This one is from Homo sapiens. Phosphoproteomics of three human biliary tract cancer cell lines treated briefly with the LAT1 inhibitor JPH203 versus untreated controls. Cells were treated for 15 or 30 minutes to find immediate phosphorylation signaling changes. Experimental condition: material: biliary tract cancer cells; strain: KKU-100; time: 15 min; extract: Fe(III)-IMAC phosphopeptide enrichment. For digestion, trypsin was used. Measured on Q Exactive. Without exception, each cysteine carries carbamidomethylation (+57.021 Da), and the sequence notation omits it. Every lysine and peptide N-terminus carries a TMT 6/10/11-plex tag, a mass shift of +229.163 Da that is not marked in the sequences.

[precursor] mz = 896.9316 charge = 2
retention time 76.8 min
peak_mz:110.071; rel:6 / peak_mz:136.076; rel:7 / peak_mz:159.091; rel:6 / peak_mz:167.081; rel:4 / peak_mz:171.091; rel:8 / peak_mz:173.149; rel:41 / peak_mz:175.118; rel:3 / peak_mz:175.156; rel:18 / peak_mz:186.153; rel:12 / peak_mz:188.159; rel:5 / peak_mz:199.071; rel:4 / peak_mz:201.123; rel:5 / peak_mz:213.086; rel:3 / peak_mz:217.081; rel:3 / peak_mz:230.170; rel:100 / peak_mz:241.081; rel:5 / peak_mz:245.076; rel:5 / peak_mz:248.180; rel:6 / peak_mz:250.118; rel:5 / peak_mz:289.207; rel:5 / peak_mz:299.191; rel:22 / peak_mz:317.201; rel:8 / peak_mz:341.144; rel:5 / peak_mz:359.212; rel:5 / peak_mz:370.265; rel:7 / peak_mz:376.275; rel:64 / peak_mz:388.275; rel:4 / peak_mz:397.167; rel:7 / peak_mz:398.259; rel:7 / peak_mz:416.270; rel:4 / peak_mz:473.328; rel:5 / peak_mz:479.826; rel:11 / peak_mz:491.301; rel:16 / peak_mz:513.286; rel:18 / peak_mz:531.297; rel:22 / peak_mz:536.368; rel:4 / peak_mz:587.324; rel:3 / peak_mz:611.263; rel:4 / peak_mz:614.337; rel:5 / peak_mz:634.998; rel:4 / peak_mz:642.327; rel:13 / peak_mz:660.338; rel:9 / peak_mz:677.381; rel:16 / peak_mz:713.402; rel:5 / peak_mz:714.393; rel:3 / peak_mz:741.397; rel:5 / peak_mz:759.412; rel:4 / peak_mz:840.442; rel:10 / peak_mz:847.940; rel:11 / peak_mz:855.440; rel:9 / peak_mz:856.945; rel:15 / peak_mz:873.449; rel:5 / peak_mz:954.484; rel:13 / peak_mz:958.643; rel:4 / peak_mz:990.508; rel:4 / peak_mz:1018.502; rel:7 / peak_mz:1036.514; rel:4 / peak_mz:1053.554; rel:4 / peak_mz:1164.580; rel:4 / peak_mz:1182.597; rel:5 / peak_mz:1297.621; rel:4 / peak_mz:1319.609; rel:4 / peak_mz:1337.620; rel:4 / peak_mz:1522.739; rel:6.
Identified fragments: 230.170: tag ion, 376.275: y1, 513.286: b3-H3PO4, 491.301: y2, 677.381: y3, 642.327: b4-H3PO4, 954.484: y5, 847.940: p-H3PO4++, 840.442: y4, 855.440: b6-H3PO4, 398.259: b2-H3PO4, 397.167: b1, 1018.502: b7-H3PO4, 136.076: imm. Y, 159.091: imm. W, 741.397: b5-H3PO4, 1182.597: y7, 611.263: b3, 1053.554: y6, 1319.609: b9-H3PO4, 1297.621: y8, 1164.580: y7-H2O
Assignment: S(+79.97)VDEVNYWDK
Probability correct: 0.99
Chemical formula: C72[13C]8H120N15[15N]2O27P | Calculated monoisotopic mass: 1791.8486 Da | Intensity explained: 52% | Bond coverage: 9 of 9 | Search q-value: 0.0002 | Protein: 2-oxoisovalerate dehydrogenase subunit alpha, mitochondrial (BCKDHA, P12694) | Position in protein: 347-356 | Protein's organism: Homo sapiens | Measured neutral mass: 1791.849 Da | Order not shown by the fragments: none